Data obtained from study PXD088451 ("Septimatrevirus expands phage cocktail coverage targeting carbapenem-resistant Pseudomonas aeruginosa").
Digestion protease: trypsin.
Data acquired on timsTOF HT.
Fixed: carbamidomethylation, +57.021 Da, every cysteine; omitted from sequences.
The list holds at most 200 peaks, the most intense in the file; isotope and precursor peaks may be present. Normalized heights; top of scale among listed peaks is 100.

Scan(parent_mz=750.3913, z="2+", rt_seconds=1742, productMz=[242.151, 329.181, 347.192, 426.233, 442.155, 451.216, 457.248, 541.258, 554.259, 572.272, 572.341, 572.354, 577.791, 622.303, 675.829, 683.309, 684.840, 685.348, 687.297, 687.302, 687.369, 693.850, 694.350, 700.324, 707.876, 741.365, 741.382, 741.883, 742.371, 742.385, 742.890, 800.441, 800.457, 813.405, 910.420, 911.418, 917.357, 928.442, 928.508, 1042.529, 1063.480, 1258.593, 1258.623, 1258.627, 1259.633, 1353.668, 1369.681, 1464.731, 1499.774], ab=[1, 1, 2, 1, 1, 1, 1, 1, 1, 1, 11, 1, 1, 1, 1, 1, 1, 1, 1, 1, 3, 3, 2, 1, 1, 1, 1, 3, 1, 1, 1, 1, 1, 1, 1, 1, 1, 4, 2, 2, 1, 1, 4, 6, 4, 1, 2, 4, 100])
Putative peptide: IQSQDQIDPKAEK
Confidence in the match: almost certain, 99%
Chemical formula: C63H106N18O24 | Calculated mass: 1498.7627 Da | Error: +3.5 ppm | Matched intensity: 88% | Bond coverage: 10 of 12 | Measured neutral mass: 1498.768 Da | Order not fixed by the main ion series: P9-K10, A11-E12
Labelled peaks: 242.151: b2, 329.181: b3, 347.192: y3, 426.233: int(PKAE), 457.248: b4, 554.259: b5-18, 572.272: b5, 572.341: y5, 577.791: y10-17^2, 683.309: b6-17, 684.840: y12-18^2, 687.369: y6, 693.850: y12^2, 694.350: y12^2 13C, 700.324: b6, 741.382: precursor-18^2, 741.883: precursor-17^2, 742.385: precursor-17^2 13C, 742.890: precursor-17^2 13C2, 800.457: y7, 813.405: b7, 910.420: b8-18, 911.418: b8-18 13C, 928.442: b8, 928.508: y8, 1258.627: y11, 1259.633: y11 13C, 1353.668: b12, 1369.681: y12-17, 1499.774: precursor